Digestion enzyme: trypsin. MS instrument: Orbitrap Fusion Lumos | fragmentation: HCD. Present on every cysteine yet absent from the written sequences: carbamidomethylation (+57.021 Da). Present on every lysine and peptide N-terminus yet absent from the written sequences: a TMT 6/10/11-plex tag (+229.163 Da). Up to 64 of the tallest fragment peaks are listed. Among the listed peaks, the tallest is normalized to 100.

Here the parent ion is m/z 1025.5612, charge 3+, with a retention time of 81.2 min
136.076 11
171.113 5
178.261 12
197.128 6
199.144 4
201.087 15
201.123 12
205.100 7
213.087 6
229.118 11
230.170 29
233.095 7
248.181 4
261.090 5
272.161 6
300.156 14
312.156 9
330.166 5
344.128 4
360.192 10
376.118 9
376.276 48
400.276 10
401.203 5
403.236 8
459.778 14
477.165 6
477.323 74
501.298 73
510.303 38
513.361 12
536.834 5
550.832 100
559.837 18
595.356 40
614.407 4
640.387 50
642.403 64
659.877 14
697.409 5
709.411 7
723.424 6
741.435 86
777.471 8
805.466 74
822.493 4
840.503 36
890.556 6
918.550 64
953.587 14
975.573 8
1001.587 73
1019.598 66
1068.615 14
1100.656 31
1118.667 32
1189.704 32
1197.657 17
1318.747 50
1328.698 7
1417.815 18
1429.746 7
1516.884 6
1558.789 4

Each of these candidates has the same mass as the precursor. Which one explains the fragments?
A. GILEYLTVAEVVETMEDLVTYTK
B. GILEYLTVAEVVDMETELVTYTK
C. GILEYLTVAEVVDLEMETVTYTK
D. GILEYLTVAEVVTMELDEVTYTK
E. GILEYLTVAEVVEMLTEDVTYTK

Option A. b and y ion matches: 22 for A, 18 for B, 17 for C, 18 for D and 18 for E.

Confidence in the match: 99%
Ion assignments: y1 376.276, y2 477.323, y3 640.387, y4 741.435, y5 840.503, y6 953.587, y7 1068.615, y8 1197.657, y9 1328.698, y10 1429.746, y11 1558.789, b2 400.276, b3 513.361, b4 642.403, b5 805.466, b6 918.550, b7 1019.598, b8 1118.667, b9 1189.704, b10 1318.747, b11 1417.815, b12 1516.884, y4-H2O 723.424, y5-H2O 822.493, b7-H2O 1001.587, b8-H2O 1100.656, a4 614.407, a5 777.471, a6 890.556, VA internal 171.113, VV internal 199.144, AE internal 201.087, TV internal 201.123, TM-CO internal 205.100, EV internal 229.118, TM internal 233.095, ME internal 261.090, TVA internal 272.161, VAE internal 300.156, VET-H2O internal 312.156, VET internal 330.166, MED internal 376.118, TVAE internal 401.203, TMED internal 477.165, imm Y 136.076, tag ion 230.170